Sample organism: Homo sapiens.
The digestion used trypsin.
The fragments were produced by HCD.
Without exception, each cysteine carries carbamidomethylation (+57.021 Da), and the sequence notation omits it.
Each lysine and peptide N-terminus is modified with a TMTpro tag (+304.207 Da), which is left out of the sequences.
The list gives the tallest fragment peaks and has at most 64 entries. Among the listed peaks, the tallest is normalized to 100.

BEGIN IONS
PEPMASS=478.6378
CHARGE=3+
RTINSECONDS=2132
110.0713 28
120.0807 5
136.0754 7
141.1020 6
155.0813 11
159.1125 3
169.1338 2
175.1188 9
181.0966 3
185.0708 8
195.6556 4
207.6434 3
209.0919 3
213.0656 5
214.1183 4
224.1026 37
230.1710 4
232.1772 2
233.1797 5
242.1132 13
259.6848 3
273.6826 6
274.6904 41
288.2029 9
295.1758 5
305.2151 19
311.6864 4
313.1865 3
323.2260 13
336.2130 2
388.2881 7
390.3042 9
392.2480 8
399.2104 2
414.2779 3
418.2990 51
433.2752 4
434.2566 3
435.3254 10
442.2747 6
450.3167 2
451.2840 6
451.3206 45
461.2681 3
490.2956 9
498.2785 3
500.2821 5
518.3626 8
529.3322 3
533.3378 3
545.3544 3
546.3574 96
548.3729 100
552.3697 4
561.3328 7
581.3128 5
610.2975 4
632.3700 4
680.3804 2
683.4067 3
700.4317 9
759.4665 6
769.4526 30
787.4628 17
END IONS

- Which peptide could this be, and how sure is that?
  {"LQPGSVPK": "99%"}

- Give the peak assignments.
  548.3729: y2, 546.3574: b2, 418.2990: b1, 451.3206: y1, 274.6904: y2 2+, 224.1026: int(PGS-H2O), 769.4526: b5-H2O, 305.2151: intact tag, 787.4628: b5, 242.1132: int(PGS), 155.0813: int(PG), 390.3042: a1, 700.4317: b4, 518.3626: a2, 759.4665: a5, 529.3322: b2-NH3, 683.4067: b4-NH3

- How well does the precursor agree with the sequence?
  With a calculated m/z of 478.6372, the error comes to +1.2 ppm.

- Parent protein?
  Calponin-2 (CNN2, Q99439), residues 67 to 74.

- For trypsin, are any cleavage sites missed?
  Missed sites: 0.

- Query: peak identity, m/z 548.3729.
  The peak at m/z 548.3729 comes from y2, that is, the last 2 residues (PK), charge 1+.